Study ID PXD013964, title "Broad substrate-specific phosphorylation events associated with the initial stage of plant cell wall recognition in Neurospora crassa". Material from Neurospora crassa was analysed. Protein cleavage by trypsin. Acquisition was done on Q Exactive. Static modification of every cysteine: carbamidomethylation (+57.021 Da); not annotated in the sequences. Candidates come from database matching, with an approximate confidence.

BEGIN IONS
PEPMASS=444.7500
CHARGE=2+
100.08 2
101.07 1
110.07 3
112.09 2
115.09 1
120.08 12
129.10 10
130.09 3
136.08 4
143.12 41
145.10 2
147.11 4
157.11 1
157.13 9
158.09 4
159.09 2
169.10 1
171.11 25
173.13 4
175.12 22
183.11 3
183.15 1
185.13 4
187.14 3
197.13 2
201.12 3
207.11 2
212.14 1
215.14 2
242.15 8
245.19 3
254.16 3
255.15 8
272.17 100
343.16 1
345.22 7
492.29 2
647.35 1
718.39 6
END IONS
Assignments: y1 at 175.12 | y2 at 272.17 | y5 at 647.35 | y6 at 718.39 | b2 at 171.11 | b3 at 242.15 | y1-H2O at 157.11 | y1-NH3 at 158.09 | y2-H2O at 254.16 | y2-NH3 at 255.15 | a2 at 143.12 | AL-CO internal at 157.13 | AL internal at 185.13 | R-NH3 immonium at 112.09 | F immonium at 120.08
Best candidate: AVALFDPR
Probability: 0.90
Other contenders: none
Modifications: none | Elemental formula: C41H65N11O11 | Monoisotopic mass: 887.4865 Da | Error: -1.2 ppm | Cleavages seen: 4 of 7 | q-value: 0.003 | Protein: 26S proteasome non-ATPase regulatory subunit 3 (rpn-3, Q7S4G9) | Residues: 76-83 | Residues whose order the peaks leave open: A1-V2, L4-D6